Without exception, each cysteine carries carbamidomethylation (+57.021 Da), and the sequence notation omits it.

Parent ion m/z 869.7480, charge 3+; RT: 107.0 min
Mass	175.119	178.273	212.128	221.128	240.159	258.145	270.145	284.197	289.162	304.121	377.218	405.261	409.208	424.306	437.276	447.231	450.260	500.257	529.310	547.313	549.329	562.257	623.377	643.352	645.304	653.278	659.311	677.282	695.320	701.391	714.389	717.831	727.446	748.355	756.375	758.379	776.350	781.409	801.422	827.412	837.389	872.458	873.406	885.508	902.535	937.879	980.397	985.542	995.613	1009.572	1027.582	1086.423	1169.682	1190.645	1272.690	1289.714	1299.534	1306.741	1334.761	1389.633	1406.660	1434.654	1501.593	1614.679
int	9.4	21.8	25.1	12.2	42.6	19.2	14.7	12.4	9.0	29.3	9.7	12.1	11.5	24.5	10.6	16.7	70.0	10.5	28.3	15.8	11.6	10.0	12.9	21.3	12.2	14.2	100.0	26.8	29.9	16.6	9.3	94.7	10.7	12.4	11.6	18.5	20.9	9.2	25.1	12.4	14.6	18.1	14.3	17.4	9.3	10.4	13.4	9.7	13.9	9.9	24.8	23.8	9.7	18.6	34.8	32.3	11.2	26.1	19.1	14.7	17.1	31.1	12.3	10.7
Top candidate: (pyro)-QLVLESGALVLSDGGVCCIDEFDK
Estimated confidence: probable
Modifications: cyclisation to pyroglutamate on the N-terminus
Calculated monoisotopic mass: 2606.2244 Da
Share of listed intensity explained: 9%
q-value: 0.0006
Protein match: DNA replication licensing factor MCM4 (MCM4, P30665)
Position in protein: 613-636
Protein's organism: Saccharomyces cerevisiae
Residues the ladder does not order: Q1-L4, E5-A8, L9-V10, S12-D13, G14-V16, C17-I19, D20-E21, F22-K24
Assigned peaks: {"y3": 409.208, "b4": 437.276, "y5": 653.278, "y6-H2O": 748.355, "b8": 781.409, "y8": 1086.423, "y11": 1299.534, "y13": 1501.593, "y14": 1614.679}

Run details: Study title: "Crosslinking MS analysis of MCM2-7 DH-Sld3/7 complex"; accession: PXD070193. Organism: Saccharomyces cerevisiae. Sample details: run type: fraction series; material: purified MCM2-7 double hexamer-Sld3/Sld7 protein complex; treatment: BS3 crosslinking; dose: 5 mM BS3; extract: tryptic peptides, size exclusion enriched crosslinked peptides; fraction: SEC fraction 8. The protease used was trypsin. Spectra were acquired on Orbitrap Fusion Lumos.